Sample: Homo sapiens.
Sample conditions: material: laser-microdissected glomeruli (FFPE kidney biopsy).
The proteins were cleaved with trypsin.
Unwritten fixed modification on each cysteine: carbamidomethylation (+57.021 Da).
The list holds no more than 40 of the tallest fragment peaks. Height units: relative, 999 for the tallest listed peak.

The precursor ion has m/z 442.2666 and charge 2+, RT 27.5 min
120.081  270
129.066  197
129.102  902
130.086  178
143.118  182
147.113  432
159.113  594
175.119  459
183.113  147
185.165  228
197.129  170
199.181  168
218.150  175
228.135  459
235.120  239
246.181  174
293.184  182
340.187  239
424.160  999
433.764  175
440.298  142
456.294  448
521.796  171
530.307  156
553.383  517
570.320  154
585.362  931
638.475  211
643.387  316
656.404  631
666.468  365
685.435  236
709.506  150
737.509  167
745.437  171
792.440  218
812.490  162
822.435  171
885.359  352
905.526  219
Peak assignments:
147.113 y1
246.181 y2
585.362 y5
293.184 y5++
656.404 y6
812.490 y8
129.066 b2
228.135 b3
129.102 y1-H2O
130.086 y1-NH3
340.187 internal PLQ(+0.98)
Top candidate: AGVAPLQ(+0.98)VK (0.95)
PTMs: deamidation on Q7 | Calculated monoisotopic mass: 882.5175 Da | Bond coverage: 6 of 8 | Source protein: Filamin-A (FLNA, P21333) | Residues: 1478-1486 | Observed mass: 882.519 Da